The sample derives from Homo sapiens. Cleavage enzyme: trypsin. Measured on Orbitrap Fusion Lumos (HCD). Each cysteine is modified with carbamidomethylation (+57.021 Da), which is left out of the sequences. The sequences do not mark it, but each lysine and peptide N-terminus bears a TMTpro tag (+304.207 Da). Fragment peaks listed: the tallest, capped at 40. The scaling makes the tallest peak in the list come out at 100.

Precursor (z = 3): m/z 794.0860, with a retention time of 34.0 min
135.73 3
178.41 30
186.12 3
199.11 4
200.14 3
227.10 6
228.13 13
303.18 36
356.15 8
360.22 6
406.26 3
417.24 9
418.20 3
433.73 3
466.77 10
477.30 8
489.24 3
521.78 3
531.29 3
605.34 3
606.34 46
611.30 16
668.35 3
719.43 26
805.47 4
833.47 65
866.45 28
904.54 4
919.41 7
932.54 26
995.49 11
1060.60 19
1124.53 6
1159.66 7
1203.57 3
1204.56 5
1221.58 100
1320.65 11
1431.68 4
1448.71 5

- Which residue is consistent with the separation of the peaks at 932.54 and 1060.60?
  The separation is 128.06, consistent with glutamine (Q) at residue mass 128.06.

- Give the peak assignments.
  1221.58 = y10+ | 833.47 = b5+ | 606.34 = b3+ | 303.18 = y2+ | 866.45 = y7+ | 932.54 = b6+ | 719.43 = b4+ | 1060.60 = b7+ | 611.30 = y10++ | 228.13 = internal LN | 1320.65 = y11+ | 995.49 = y8+ | 356.15 = internal PEE | 477.30 = b2+ | 1159.66 = b8+ | 227.10 = internal PE | 1124.53 = y9+ | 1448.71 = y12+ | 1204.56 = y10-NH3+ | 904.54 = a6+ | 805.47 = a5+ | 199.11 = internal PT | 1431.68 = y12-NH3+ | 489.24 = y8-H2O++ | 531.29 = y4+ | 668.35 = y5+ | 1203.57 = y10-H2O+ | 406.26 = b1+ | 433.73 = y7++ | 200.14 = internal LN-CO | 418.20 = y3+

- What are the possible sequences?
  TAELNVQVPEEPTHLDQR
Reliability: 0.99

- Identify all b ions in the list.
  b1, b2, b3, b4, b5, b6, b7 and b8.